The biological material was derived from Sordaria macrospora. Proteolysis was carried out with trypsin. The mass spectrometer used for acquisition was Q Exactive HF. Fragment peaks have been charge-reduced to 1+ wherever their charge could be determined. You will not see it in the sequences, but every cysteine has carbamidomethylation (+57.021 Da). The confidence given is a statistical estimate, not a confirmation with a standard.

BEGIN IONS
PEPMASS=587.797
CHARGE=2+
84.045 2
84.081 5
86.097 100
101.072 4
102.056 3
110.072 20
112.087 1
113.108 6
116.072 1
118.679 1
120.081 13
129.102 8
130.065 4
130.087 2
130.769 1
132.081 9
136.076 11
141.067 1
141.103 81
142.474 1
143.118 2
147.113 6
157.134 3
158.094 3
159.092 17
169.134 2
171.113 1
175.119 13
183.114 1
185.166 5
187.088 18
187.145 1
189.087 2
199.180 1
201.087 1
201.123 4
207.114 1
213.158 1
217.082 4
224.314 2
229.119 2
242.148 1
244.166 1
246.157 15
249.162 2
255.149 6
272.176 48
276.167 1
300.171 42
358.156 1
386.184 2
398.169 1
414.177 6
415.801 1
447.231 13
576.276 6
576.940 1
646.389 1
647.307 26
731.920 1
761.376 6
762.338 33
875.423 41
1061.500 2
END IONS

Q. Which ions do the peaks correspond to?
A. 175.119 [y1+]; 276.167 [y2+]; 447.231 [y4+]; 576.276 [y5+]; 647.307 [y6+]; 762.338 [y7+]; 875.423 [y8+]; 1061.500 [y9+]; 300.171 [b2+]; 158.094 [y1-NH3+]; 272.176 [a2+]; 201.087 [internal AE]; 201.123 [internal ID-CO]; 229.119 [internal ID]; 84.045 [Imm-E-H2O]; 86.097 [Imm-L/I]; 102.056 [Imm-E]; 112.087 [Imm-R-NH3]; 159.092 [Imm-W]

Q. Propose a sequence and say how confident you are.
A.
- IWIDAEGNTR, 99%

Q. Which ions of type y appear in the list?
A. y1, y2, y4, y5, y6, y7, y8 and y9.